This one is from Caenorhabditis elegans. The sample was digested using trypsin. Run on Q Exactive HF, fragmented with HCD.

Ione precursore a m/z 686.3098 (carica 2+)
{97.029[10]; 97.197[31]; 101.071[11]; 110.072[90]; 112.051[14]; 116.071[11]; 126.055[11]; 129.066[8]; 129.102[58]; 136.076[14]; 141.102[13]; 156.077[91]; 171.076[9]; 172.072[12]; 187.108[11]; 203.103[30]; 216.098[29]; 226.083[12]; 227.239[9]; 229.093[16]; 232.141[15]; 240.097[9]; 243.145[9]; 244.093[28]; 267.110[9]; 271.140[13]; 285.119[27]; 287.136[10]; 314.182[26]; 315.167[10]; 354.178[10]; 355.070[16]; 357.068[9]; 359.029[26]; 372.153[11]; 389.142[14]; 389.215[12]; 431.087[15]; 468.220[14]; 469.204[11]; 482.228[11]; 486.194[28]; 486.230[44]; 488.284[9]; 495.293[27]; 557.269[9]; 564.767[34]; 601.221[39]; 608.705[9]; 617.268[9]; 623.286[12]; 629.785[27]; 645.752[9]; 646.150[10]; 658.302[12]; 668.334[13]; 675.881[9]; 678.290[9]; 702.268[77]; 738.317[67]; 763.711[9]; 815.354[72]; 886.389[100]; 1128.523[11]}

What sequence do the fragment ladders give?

Given a precursor m/z of 686.3098 and a charge of 2+, the neutral mass equals 1370.605 Da.

y series, C-terminal residue first, counted from water plus a proton (19.018):
y1 156.077: +137.059 = H
y2 285.119: +129.042 = E
y3 372.153: +87.034 = S
y4 486.194: +114.041 = N
y5 601.221: +115.027 = D
y6 702.268: +101.047 = T
y7 815.354: +113.086 = L/I
y8 886.389: +71.035 = A
y ion 1128.523: +242.134 = a gap that may be E + L/I, or K + N (this step gives no order)
MH+ - last y ion: 243.09 = a gap that may be D + Q, or E + N, or G + W (this step gives no order)

b series, reading in from the N-terminus, initial value a proton (1.007):
b2 244.093: +243.086 = a gap that may be D + Q, or E + N, or G + W (this step gives no order)
b ion 486.230: +242.137 = a gap that may be E + L/I, or K + N (this step gives no order)
b ion 557.269: +71.039 = A

These steps get as far as [243.086 Da][242.137 Da]ALTDNSEH, leaving the gaps open. Each L may be isoleucine.

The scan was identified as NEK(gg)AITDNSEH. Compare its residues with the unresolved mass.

243.086: NE, 243.086 by calculation
242.137: K(gg), 242.138 by calculation
Whole peptide: calculated 1370.606 Da, measured 1370.605.

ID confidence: very high, 99%
Ions assigned: 110.072 [imm(H)]; 156.077 [y1]; 216.098 [a2]; 226.083 [b2-H2O]; 244.093 [b2]; 267.110 [y2-H2O]; 285.119 [y2]; 314.182 [internal K(gg)A]; 372.153 [y3]; 468.220 [b3-H2O]; 469.204 [b3-NH3]; 486.194 [y4]; 486.230 [b3]; 557.269 [b4]; 564.767 [y9²⁺]; 601.221 [y5]; 702.268 [y6]; 815.354 [y7]; 886.389 [y8]; 1128.523 [y9]